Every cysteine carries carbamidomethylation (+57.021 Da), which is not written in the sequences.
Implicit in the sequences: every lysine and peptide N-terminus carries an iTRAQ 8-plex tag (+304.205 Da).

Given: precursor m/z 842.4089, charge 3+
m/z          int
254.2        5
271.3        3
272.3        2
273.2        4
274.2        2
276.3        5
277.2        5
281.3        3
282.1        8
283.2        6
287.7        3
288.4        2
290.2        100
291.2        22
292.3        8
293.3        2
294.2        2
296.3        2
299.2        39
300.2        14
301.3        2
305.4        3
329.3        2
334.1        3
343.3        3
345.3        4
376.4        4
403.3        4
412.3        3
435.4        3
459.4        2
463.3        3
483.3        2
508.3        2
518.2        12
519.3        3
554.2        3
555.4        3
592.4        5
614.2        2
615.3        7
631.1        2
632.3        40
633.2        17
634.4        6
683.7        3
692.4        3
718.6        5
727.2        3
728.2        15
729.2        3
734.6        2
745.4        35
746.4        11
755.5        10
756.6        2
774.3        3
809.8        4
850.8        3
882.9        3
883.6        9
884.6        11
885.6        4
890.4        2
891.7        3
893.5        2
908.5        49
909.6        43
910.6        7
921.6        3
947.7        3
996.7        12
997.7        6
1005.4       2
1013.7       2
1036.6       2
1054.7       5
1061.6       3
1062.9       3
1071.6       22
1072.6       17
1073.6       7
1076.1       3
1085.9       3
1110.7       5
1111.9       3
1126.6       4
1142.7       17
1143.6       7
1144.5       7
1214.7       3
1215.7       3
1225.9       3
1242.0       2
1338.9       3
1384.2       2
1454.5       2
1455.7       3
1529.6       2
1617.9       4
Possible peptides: {"ASEYQLNDSAAYYLNDLDR": "99%"}
Intensity explained: 54%; Backbone bonds with an ion: 15 of 18; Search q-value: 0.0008; Source protein: Guanine nucleotide-binding protein G(t) subunit alpha-3 (Gnat3, P29348); Precursor neutral mass: 2524.205 Da
Assigned peaks:
y2-NH3 273.2
y2 290.2
b1 376.4
y3 403.3
a2 435.4
b2 463.3
y4 518.2
y4+i 519.3
b3 592.4
y5 632.3
y5+i 633.2
b10^2 692.4
b11^2 728.2
y6 745.4
y6+i 746.4
b4 755.5
b4+i 756.6
b5 883.6
y7 908.5
b6 996.7
b6+i 997.7
y8 1071.6
y8+i 1072.6
b7 1110.7
b7+i 1111.9
y9 1142.7
y9+i 1143.6
b12 1617.9

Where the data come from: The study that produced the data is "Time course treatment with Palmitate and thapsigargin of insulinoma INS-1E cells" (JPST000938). The material is from Rattus rattus. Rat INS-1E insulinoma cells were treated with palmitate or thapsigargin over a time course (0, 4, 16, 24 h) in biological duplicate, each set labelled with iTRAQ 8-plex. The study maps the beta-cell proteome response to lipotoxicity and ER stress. Enzyme: trypsin. Recorded with CID fragmentation (instrument: LTQ Orbitrap Velos). Fragment m/z values are accurate only to about 0.5.